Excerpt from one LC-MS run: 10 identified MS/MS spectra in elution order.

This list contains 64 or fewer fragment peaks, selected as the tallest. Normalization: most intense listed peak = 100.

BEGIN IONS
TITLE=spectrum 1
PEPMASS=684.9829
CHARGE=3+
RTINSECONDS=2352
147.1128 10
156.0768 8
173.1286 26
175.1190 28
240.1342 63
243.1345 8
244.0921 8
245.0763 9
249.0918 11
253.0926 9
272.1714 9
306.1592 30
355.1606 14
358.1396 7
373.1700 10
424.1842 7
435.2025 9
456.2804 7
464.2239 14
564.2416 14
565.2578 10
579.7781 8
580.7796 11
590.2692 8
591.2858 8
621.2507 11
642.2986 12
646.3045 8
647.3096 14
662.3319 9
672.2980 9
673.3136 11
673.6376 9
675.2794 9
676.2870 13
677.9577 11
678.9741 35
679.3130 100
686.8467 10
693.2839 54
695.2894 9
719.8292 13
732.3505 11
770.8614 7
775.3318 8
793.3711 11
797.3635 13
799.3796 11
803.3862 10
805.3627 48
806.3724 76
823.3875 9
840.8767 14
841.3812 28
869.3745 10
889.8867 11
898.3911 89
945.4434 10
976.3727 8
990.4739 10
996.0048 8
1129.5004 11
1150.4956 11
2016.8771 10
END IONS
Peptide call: EKDAGNFDQNKLEEEMR (0.99)
Measured neutral mass: 2051.927 Da
Fragment assignments:
mz,ion
175.1190,y(1)
240.1342,b(2)-H2O
243.1345,internal-LE
244.0921,internal-DQ
306.1592,y(2)
355.1606,b(3)-H2O
373.1700,b(3)
435.2025,y(3)
564.2416,y(4)
579.7781,y(9)-H2O++
646.3045,y(10)++
675.2794,y(5)-H2O
678.9741,prec-H2O+++
679.3130,prec-NH3+++
693.2839,y(5)
719.8292,y(11)++
805.3627,y(13)++
806.3724,y(6)
840.8767,y(14)++
889.8867,y(15)-NH3++
898.3911,y(15)++

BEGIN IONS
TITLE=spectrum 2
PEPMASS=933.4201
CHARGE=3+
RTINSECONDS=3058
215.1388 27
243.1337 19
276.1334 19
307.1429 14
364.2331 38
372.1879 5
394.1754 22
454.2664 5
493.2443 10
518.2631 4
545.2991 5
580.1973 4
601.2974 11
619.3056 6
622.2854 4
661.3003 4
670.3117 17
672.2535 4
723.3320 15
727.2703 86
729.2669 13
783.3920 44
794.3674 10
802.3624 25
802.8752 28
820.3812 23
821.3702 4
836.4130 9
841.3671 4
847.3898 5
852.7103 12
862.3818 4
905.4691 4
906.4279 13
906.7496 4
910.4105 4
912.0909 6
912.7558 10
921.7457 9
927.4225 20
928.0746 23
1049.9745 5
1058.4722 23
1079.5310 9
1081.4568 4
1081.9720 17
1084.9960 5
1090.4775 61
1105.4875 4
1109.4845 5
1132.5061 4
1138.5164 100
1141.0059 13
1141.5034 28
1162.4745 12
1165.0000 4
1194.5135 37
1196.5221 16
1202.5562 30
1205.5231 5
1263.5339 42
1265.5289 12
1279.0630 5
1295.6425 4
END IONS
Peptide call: ELFQTPGHTEESM(ox)TDDKITEVSC(cam)K (0.90)
Measured neutral mass: 2797.238 Da
Fragment assignments:
mz,ion
215.1388,a(2)
243.1337,b(2)
307.1429,y(2)
372.1879,b(3)-H2O
394.1754,y(3)
493.2443,y(4)
518.2631,b(4)
601.2974,b(5)-H2O
619.3056,b(5)
622.2854,y(5)
723.3320,y(6)
836.4130,y(7)
852.7103,y(22)+++
912.0909,prec-CH4SO+++
927.4225,prec-H2O+++
1058.4722,y(19)-CH4SO++
1079.5310,y(9)
1081.9720,y(19)-NH3++
1090.4775,y(19)++
1141.0059,y(20)++
1141.5034,y(20)++ isotope
1196.5221,y(21)-NH3++

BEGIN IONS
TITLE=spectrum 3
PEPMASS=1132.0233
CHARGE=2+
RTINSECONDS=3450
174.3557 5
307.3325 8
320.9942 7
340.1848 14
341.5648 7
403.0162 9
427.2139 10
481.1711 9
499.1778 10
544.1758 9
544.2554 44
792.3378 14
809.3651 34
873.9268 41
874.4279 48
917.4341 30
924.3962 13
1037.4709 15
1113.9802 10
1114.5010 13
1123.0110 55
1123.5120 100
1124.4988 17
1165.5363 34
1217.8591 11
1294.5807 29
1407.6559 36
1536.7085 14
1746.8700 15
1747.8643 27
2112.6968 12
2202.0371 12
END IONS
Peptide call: ENGESPLELEQLDQHHEMK (0.99)
Measured neutral mass: 2262.032 Da
Fragment assignments:
mz,ion
340.1848,internal-PLE
427.2139,internal-ESPL
499.1778,b(5)-H2O
544.2554,y(4)
792.3378,y(6)-NH3
809.3651,y(6)
873.9268,y(14)++
874.4279,y(14)++ isotope
917.4341,y(15)++
924.3962,y(7)
1037.4709,y(8)
1123.0110,prec-H2O++
1123.5120,prec-NH3++
1165.5363,y(9)
1294.5807,y(10)
1407.6559,y(11)
1536.7085,y(12)
1746.8700,y(14)
1747.8643,y(14) isotope

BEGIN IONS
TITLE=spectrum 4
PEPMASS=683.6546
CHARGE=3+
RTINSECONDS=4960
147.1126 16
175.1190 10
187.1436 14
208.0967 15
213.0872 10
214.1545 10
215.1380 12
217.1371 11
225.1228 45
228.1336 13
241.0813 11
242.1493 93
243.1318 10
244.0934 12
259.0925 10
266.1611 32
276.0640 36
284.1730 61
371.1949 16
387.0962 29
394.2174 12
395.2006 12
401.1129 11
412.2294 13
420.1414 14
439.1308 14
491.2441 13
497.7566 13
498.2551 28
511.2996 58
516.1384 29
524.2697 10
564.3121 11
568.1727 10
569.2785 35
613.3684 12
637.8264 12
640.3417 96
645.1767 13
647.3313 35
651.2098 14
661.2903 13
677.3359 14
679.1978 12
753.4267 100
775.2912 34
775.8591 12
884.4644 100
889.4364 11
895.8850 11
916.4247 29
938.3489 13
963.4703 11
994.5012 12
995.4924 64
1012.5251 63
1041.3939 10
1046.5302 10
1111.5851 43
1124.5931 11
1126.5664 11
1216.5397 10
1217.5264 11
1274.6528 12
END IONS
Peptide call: LQEEC(cam)DYVQMIEVQHK (0.99)
Measured neutral mass: 2047.942 Da
Fragment assignments:
mz,ion
147.1126,y(1)
214.1545,a(2)
215.1380,internal-IE-CO
225.1228,b(2)-NH3
228.1336,internal-VQ
241.0813,internal-EE-H2O
242.1493,b(2)
243.1318,internal-IE
259.0925,internal-EE
266.1611,y(2)-H2O
276.0640,internal-C(cam)D
284.1730,y(2)
371.1949,b(3)
394.2174,y(3)-H2O
395.2006,y(3)-NH3
412.2294,y(3)
439.1308,internal-C(cam)DY
497.7566,y(8)-H2O++
498.2551,y(8)-NH3++
511.2996,y(4)
568.1727,internal-EC(cam)DY
637.8264,y(10)++
640.3417,y(5)
753.4267,y(6)
775.2912,b(6)
884.4644,y(7)
895.8850,y(14)-NH3++
938.3489,b(7)
994.5012,y(8)-H2O
995.4924,y(8)-NH3
1012.5251,y(8)
1111.5851,y(9)
1274.6528,y(10)

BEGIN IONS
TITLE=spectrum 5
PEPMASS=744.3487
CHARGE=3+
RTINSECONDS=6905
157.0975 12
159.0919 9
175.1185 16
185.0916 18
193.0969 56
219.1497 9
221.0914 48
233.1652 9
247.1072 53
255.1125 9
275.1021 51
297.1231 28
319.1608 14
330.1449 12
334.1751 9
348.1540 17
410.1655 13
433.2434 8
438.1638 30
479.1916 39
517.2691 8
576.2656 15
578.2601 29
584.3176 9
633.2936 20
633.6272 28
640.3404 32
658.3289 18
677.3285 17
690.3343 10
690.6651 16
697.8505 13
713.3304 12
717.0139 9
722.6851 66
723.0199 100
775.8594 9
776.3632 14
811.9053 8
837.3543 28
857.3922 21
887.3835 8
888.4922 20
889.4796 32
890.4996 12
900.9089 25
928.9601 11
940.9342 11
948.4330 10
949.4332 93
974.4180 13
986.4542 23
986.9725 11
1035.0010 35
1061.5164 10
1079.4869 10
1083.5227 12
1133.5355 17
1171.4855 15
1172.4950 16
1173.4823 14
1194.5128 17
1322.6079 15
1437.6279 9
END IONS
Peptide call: GYIPSYLDKDELC(cam)VVC(cam)GDK (0.99)
Measured neutral mass: 2230.024 Da
Fragment assignments:
mz,ion
193.0969,a(2)
221.0914,b(2)
319.1608,y(3)
330.1449,internal-PSY-H2O
334.1751,b(3)
348.1540,internal-PSY
479.1916,y(4)
576.2656,internal-PSYLD
578.2601,y(5)
633.2936,y(16)+++
633.6272,y(16)+++ isotope
677.3285,y(6)
697.8505,b(12)++
775.8594,y(13)++
776.3632,y(13)++ isotope
837.3543,y(7)
857.3922,y(14)++
900.9089,y(15)++
948.4330,b(16)-NH3++
949.4332,y(16)++
1079.4869,y(9)
1194.5128,y(10)
1322.6079,y(11)
1437.6279,y(12)

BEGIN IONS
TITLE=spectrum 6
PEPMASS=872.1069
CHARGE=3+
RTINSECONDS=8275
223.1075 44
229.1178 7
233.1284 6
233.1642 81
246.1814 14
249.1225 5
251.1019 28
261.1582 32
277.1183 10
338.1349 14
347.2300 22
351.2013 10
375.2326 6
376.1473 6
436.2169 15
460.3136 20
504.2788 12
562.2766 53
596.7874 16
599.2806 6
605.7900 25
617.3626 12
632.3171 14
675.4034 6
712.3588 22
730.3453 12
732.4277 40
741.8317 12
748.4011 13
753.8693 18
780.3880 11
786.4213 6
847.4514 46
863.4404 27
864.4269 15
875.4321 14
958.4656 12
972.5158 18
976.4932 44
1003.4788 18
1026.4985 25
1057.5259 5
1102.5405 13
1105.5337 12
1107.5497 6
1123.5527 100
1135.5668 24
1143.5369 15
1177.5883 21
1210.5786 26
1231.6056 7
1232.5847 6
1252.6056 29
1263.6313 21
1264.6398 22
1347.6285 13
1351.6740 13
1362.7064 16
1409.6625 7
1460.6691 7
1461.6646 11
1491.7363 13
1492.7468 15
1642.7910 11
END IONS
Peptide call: FISSVTSHIYQVEFEDGSQLTVK (0.99)
Measured neutral mass: 2613.299 Da
Fragment assignments:
mz,ion
229.1178,internal-VE
233.1642,a(2)
246.1814,y(2)
249.1225,internal-EF-CO
261.1582,b(2)
277.1183,internal-EF
347.2300,y(3)
460.3136,y(4)
504.2788,internal-IYQV
562.2766,y(10)++
632.3171,b(11)++
675.4034,y(6)
732.4277,y(7)
847.4514,y(8)
875.4321,b(15)-H2O++
958.4656,y(9)-H2O
972.5158,b(9)
976.4932,y(9)
1105.5337,y(10)-H2O
1123.5527,y(10)
1135.5668,b(10)
1177.5883,y(21)++
1252.6056,y(11)
1263.6313,b(11)
1264.6398,b(11) isotope
1351.6740,y(12)
1362.7064,b(12)
1491.7363,b(13)
1492.7468,b(13) isotope
1642.7910,y(14)

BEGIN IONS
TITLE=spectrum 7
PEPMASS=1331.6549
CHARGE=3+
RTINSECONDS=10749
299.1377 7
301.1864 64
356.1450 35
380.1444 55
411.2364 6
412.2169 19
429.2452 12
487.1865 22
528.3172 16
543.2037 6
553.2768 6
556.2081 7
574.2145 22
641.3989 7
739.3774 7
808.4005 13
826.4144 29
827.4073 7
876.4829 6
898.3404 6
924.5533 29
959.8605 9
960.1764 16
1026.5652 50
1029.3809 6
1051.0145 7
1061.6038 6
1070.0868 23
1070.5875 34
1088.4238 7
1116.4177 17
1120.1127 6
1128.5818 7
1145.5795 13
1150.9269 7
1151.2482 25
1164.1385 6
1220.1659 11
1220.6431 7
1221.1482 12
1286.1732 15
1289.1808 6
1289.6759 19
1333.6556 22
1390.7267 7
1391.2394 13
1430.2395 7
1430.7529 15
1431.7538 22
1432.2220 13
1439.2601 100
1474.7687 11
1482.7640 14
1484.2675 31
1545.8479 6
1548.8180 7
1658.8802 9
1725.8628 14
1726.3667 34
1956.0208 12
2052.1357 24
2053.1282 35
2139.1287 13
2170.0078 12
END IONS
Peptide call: TDYYPEEMSPPLMNSVSPPQALLQENHPSVIVQPGK (0.90)
Measured neutral mass: 3991.943 Da
Fragment assignments:
mz,ion
301.1864,y(3)
356.1450,internal-PEE
380.1444,b(3)
411.2364,y(4)-H2O
412.2169,y(4)-NH3
429.2452,y(4)
487.1865,internal-PEEM
528.3172,y(5)
543.2037,b(4)
553.2768,internal-PPLMN
574.2145,internal-PEEMS
641.3989,y(6)
898.3404,b(7)
924.5533,y(9)
1026.5652,y(19)++
1029.3809,b(8)
1061.6038,y(10)
1070.0868,y(20)++
1070.5875,y(20)++ isotope
1088.4238,a(9)
1116.4177,b(9)
1220.1659,y(23)++
1390.7267,y(26)++
1391.2394,y(26)++ isotope
1430.2395,y(27)-H2O++
1430.7529,y(27)-NH3++
1439.2601,y(27)++
1482.7640,y(28)++
1545.8479,y(14)
1725.8628,y(32)++
1726.3667,y(32)++ isotope
2052.1357,y(19)
2053.1282,y(19) isotope
2139.1287,y(20)

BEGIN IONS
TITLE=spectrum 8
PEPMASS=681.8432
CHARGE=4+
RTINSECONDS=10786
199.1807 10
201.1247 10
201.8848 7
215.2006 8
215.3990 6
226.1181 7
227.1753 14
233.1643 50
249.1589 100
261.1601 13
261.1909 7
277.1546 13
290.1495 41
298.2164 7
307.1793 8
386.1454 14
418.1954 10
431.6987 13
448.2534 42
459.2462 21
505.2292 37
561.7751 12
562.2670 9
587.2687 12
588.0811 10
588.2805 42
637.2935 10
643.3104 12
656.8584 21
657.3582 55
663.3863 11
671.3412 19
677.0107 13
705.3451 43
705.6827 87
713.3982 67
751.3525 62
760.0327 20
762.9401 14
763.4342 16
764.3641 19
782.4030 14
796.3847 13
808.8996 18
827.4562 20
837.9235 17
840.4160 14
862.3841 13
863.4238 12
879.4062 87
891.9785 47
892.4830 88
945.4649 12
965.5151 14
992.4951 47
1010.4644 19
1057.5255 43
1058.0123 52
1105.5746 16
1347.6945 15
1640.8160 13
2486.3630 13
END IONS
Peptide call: (carb)-YLKYPQC(cam)LHMLELLQYEHFR (0.90)
Measured neutral mass: 2723.344 Da
Fragment assignments:
mz,ion
386.1454,internal-PQC(cam)
431.6987,y(6)-NH3++
448.2534,b(3)
459.2462,y(3)
588.2805,y(4)
705.3451,y(16)+++
705.6827,y(16)+++ isotope
751.3525,y(5)
862.3841,y(6)-NH3
879.4062,y(6)
992.4951,y(7)
1057.5255,y(16)++
1105.5746,y(8)
1347.6945,y(10)

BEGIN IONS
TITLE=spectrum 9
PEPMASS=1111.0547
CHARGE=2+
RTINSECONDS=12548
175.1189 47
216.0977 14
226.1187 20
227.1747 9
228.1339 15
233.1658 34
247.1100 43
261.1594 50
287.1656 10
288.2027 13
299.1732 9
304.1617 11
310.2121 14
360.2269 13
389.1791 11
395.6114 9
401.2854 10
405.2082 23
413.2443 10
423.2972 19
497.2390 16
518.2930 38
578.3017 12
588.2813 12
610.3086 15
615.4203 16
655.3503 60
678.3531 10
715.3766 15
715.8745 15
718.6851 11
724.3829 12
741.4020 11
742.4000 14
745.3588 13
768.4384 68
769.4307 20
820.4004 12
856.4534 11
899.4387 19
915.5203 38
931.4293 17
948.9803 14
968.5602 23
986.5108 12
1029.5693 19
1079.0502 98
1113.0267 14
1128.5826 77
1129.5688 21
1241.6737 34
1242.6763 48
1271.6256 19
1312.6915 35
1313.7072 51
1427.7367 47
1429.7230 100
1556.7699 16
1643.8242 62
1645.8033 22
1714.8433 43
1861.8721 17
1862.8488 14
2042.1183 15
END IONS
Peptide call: FLVM(ox)ASEDALC(cam)TVLHLTER (0.99)
Measured neutral mass: 2220.095 Da
Fragment assignments:
mz,ion
175.1189,y(1)
233.1658,a(2)
247.1100,internal-VM(ox)
261.1594,b(2)
304.1617,y(2)
360.2269,b(3)
405.2082,y(3)
518.2930,y(4)
578.3017,b(5)
655.3503,y(5)
768.4384,y(6)
899.4387,y(16)-CH4SO++
931.4293,y(16)++
968.5602,y(8)
1079.0502,prec-CH4SO++
1128.5826,y(9)
1241.6737,y(10)
1242.6763,y(10) isotope
1312.6915,y(11)
1427.7367,y(12)
1556.7699,y(13)
1643.8242,y(14)
1714.8433,y(15)
1861.8721,y(16)

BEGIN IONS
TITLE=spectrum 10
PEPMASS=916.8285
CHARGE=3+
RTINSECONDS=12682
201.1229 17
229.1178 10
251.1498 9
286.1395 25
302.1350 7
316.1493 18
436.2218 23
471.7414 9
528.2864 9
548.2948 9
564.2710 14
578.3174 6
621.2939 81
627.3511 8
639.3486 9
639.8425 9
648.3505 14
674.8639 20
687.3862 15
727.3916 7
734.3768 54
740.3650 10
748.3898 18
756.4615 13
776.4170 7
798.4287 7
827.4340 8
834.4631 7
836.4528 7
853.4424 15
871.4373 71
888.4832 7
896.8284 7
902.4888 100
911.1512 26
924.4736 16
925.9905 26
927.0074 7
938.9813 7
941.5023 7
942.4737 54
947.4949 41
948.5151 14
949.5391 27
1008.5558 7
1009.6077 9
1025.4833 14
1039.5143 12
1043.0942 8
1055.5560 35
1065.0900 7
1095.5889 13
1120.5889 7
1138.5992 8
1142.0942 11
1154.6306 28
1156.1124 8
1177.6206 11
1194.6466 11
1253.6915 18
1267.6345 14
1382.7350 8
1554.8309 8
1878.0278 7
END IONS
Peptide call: TVDLSSHLAK(carb)VTAEVVLAHLGGGSTSR (0.99)
Measured neutral mass: 2747.464 Da
Fragment assignments:
mz,ion
201.1229,b(2)
229.1178,internal-DL
251.1498,internal-HL
302.1350,internal-TAE
316.1493,b(3)
436.2218,y(9)++
471.7414,y(10)++
528.2864,y(11)++
548.2948,b(10)++
564.2710,y(6)
621.2939,y(7)
627.3511,y(13)++
639.3486,b(12)-H2O++
639.8425,b(12)-NH3++
648.3505,b(12)++
674.8639,b(13)-H2O++
727.3916,y(15)++
734.3768,y(8)
748.3898,b(14)++
853.4424,b(8)
871.4373,y(9)
911.1512,prec-NH3+++
924.4736,b(9)
942.4737,y(10)
948.5151,y(19)++
1055.5560,y(11)
1095.5889,b(10)
1154.6306,y(12)
1177.6206,b(11)-NH3
1194.6466,b(11)
1253.6915,y(13)
1382.7350,y(14)
1554.8309,y(16)
1878.0278,b(18)

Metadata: The biological material was derived from Homo sapiens. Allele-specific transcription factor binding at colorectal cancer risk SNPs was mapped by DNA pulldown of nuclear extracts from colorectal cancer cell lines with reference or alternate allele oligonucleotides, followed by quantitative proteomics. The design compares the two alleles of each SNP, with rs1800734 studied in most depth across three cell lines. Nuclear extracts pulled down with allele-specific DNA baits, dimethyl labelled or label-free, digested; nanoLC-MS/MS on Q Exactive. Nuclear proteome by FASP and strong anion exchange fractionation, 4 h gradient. Conditions of this sample: strain: LoVo. Digestion was done with trypsin. The fragments were produced by HCD.